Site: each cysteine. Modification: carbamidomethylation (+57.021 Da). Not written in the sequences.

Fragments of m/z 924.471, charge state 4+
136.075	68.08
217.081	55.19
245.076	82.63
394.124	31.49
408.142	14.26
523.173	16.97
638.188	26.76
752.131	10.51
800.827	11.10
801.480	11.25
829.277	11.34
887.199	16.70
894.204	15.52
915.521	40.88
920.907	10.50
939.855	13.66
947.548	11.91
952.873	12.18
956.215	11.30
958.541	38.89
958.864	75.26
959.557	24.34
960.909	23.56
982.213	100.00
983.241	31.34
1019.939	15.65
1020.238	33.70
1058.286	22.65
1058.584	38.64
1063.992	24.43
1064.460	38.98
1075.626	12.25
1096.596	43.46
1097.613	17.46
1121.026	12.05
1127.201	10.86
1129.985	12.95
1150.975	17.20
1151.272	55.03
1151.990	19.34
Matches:
  DEYDDLAESEQFGVVM[Oxidation]GTVPRLRPRLNAILFK [uncertain, 60%]
Precursor neutral mass: 3693.855 Da
Assignments: 915.521 -> y_24 3+ | 958.541 -> y_25 3+ | 982.213 -> y_26 3+ | 1096.596 -> y_29 3+ | 245.076 -> b_2 | 408.142 -> b_3 | 523.173 -> b_4 | 638.188 -> b_5 | 801.480 -> y_7-NH3 | 217.081 -> a_2 | 394.124 -> internal YDD | 136.075 -> imm Y

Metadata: In terms of species, the sample is from Homo sapiens. The protease here was trypsin. Fragmented using HCD.